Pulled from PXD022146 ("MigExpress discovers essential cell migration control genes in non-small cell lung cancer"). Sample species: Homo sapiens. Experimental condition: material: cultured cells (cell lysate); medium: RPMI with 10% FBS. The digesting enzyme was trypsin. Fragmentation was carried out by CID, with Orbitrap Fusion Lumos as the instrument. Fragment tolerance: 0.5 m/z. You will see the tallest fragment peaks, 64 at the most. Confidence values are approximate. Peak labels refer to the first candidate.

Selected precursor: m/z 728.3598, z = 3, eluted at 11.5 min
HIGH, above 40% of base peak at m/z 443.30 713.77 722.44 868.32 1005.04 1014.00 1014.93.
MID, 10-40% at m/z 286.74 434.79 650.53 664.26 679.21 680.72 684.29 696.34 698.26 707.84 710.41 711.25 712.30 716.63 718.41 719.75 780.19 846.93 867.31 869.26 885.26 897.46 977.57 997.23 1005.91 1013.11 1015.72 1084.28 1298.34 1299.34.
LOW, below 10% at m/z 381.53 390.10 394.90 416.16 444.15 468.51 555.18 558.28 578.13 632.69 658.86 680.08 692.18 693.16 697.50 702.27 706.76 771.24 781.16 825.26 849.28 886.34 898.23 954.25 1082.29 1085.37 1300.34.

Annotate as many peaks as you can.
286.74 [y4 2+]; 390.10 [b1]; 394.90 [y6 2+]; 443.30 [y7 2+]; 555.18 [y4-NH3]; 578.13 [b3]; 658.86 [y11 2+]; 679.21 [b4]; 680.08 [b4 M+1]; 684.29 [y5-NH3]; 698.26 [b11 2+]; 702.27 [y12 2+]; 722.44 [p-H2O 3+]; 771.24 [y6-NH3]; 780.19 [b5]; 781.16 [b5 M+1]; 846.93 [y15 2+]; 849.28 [b6-H2O]; 867.31 [b6]; 868.32 [y7-NH3]; 869.26 [y7-NH3 M+1]; 885.26 [y7]; 886.34 [y7 M+1]; 897.46 [y16 2+]; 954.25 [b7]; 1005.04 [b16 2+]; 1082.29 [b8]; 1298.34 [b10]; 1299.34 [b10 M+1]

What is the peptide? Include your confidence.
[TMT6plex]-C[Carbamidomethyl]TSTTSSQSEPSEQLRR, 0.99

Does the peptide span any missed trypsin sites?
Yes, 1: after R16.